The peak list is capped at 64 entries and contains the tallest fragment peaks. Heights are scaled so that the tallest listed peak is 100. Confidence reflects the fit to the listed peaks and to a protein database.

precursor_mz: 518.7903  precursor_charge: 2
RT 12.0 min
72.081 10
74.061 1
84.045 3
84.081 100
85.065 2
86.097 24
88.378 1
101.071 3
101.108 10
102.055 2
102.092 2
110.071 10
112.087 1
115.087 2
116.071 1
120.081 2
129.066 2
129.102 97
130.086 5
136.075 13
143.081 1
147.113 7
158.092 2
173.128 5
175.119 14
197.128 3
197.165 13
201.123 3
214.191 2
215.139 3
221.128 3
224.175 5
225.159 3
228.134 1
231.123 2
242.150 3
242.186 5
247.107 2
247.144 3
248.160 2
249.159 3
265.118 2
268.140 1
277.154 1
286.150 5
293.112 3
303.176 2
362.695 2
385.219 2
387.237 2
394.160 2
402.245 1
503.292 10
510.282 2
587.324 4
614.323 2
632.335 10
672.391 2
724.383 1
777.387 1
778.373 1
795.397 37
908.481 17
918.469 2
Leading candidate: KLYETVQR
Estimated probability: 90%
Chemical formula: C46H77N13O14; Calculated mass: 1035.5713 Da; Explained intensity: 60%; Cleavages seen: 7 of 7; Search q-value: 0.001; From protein: Fe-S oxidoreductase (COPRO5265_1239, B5Y9U8); Residues: 299-306; Organism: Coprothermobacter proteolyticus; Observed mass: 1035.566 Da
Annotated peaks:
72.081: immonium V
74.061: immonium T
84.045: immonium E-H2O
84.081: immonium K-NH3
86.097: immonium L/I
101.071: immonium Q
101.108: a1
102.055: immonium E
112.087: immonium R-NH3
136.075: immonium Y
158.092: y1-NH3
175.119: y1
214.191: a2
224.175: b2-H2O
225.159: b2-NH3
242.186: b2
286.150: y2-NH3
303.176: y2
385.219: y3-NH3
387.237: b3-H2O
394.160: int(YET)
402.245: y3
503.292: y4
510.282: precursor-NH3++
614.323: y5-H2O
632.335: y5
777.387: y6-H2O
778.373: y6-NH3
795.397: y6
908.481: y7

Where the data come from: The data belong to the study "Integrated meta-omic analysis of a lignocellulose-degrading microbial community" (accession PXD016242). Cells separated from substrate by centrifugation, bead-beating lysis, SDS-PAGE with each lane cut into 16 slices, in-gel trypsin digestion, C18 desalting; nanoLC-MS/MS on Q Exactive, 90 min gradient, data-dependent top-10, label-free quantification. Sample details: organism: SEM1b microbial consortium (Ruminiclostridium thermocellum, Coprothermobacter proteolyticus, Methanothermobacter thermautotrophicus and others); material: cells from culture; medium: spruce cellulose medium; time: 18 h. The peptides come from proteins digested with trypsin. The spectra come from Q Exactive, and fragmentation was by HCD.